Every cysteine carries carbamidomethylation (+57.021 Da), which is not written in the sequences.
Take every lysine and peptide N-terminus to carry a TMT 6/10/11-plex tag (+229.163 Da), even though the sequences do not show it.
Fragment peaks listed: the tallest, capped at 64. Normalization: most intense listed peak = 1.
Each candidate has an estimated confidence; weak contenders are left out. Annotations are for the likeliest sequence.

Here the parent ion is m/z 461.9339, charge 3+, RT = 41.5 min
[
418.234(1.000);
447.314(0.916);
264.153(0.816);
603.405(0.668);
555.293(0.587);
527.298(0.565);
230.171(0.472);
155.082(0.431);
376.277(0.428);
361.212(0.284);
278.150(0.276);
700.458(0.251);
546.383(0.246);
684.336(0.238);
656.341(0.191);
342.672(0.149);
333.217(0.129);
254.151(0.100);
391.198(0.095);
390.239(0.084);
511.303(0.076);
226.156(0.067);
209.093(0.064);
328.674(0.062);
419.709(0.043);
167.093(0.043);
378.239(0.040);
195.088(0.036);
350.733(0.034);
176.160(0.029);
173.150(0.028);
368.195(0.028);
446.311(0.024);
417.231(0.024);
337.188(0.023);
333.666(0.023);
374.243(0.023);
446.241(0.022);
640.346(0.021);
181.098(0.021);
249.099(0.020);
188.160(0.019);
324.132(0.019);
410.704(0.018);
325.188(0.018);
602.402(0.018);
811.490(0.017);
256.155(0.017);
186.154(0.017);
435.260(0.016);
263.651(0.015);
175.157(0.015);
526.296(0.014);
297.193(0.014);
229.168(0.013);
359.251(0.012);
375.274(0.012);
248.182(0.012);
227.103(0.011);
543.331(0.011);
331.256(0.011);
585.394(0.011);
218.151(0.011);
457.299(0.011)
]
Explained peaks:
155.082  int PG
167.093  int GH-CO
195.088  int GH
209.093  int EP-H2O
227.103  int EP
230.171  whole tag
254.151  int PGV
278.150  b3++
324.132  int GHE
325.188  int PGVA
333.217  a1
333.666  b4-H2O++
342.672  b4++
350.733  y5++
359.251  y1-NH3
361.212  b1
376.277  y1
390.239  a2
391.198  b5++
410.704  b6-H2O++
418.234  b2
419.709  b6++
447.314  y2
527.298  a3
546.383  y3
555.293  b3
585.394  y4-H2O
603.405  y4
656.341  a4
684.336  b4
700.458  y5
811.490  y6-H2O
Likeliest peptide: MGHEPGVAK (confidence 99%)
Elemental formula: C55[13C]8H104N14[15N]2O16S | Precursor mass error: +3.8 ppm | Matched intensity: 83% | Protein match: Claudin-11 (Cldn11, Q60771) | Protein positions: 108-116 | Order not shown by the fragments: none

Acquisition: Source species: Mus musculus. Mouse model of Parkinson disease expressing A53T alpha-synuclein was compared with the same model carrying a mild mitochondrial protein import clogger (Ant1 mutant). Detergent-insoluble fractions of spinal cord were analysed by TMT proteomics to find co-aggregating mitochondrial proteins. Recorded for this sample: material: spinal cord, Triton X-100 insoluble fraction; extract: 0.5% Triton X-100 insoluble fraction. Proteins were subjected to digestion with trypsin. Instrument | Orbitrap Fusion Lumos.